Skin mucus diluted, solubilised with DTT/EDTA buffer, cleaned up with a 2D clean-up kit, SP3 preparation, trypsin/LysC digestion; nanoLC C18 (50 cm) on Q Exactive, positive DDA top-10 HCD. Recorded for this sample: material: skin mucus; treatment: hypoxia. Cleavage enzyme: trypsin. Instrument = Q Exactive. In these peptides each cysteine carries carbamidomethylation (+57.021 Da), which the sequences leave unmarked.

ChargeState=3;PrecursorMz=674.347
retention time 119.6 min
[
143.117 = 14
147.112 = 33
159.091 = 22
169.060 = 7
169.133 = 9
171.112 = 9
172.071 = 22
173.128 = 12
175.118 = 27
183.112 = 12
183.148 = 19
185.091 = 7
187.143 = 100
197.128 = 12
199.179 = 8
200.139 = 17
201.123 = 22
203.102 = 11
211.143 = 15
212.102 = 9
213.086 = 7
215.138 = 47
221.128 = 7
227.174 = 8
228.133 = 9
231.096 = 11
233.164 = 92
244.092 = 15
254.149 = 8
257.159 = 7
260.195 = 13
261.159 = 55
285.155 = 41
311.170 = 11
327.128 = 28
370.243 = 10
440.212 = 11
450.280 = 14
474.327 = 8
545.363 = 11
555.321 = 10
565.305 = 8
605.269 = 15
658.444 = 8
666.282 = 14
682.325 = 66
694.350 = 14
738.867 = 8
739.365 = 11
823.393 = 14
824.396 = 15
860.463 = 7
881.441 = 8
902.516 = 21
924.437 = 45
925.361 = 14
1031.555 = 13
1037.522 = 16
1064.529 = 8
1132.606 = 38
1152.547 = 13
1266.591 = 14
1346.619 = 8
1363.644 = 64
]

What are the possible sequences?
LFIGNLPNDITEEDFKR
Confidence in the match: confident, 99%

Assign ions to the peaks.
175.118: y1, 233.164: a2, 261.159: b2, 285.155: IGN internal, 327.128: PND internal, 440.212: LPND internal, 450.280: y3, 565.305: y4, 682.325: y11 2+, 694.350: y5, 738.867: y12 2+, 739.365: y12 2+ iso1, 823.393: y6, 824.396: y14 2+, 924.437: y7, 1037.522: y8, 1152.547: y9, 1266.591: y10, 1346.619: y11-NH3, 1363.644: y11

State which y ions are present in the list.
y1, y3, y4, y5, y6, y7, y8, y9, y10, y11, y12 and y14.

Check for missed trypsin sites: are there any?
1 altogether: after K16.

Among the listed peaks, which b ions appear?
b2.

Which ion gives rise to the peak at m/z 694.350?
Ion y5 is the peak at m/z 694.350: the last 5 residues (EDFKR), charge 1+.